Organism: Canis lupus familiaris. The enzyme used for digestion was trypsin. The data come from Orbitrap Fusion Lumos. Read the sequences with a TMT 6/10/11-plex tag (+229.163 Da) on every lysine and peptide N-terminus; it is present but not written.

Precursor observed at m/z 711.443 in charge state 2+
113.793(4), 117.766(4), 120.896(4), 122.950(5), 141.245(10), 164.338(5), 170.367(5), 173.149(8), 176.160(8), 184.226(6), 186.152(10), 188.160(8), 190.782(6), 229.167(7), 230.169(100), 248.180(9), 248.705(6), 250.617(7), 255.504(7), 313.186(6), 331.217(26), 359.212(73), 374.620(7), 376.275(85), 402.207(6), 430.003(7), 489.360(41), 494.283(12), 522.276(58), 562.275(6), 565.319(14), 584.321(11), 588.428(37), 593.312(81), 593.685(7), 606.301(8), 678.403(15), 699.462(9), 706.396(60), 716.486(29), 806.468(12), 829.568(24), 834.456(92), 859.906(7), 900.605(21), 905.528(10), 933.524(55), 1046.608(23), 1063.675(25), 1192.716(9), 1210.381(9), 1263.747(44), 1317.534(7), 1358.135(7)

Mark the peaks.
y(1) at 376.275, y(2) at 489.360, y(3) at 588.428, y(4) at 716.486, y(5) at 829.568, y(6) at 900.605, y(7) at 1063.675, b(1) at 359.212, b(2) at 522.276, b(3) at 593.312, b(4) at 706.396, b(5) at 834.456, b(6) at 933.524, b(7) at 1046.608, y(4)-NH3 at 699.462, a(1) at 331.217, a(2) at 494.283, a(3) at 565.319, a(4) at 678.403, a(6) at 905.528, internal-ALQ at 313.186, whole tag at 230.169

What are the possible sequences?
EYALQVLK [confident, 99%]

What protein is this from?
Serine hydroxymethyltransferase (A0A8C0SAU0), residues 394 to 401; it is shared, with other genes numbering 1.

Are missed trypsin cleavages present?
No, none.

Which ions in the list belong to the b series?
b1, b2, b3, b4, b5, b6 and b7.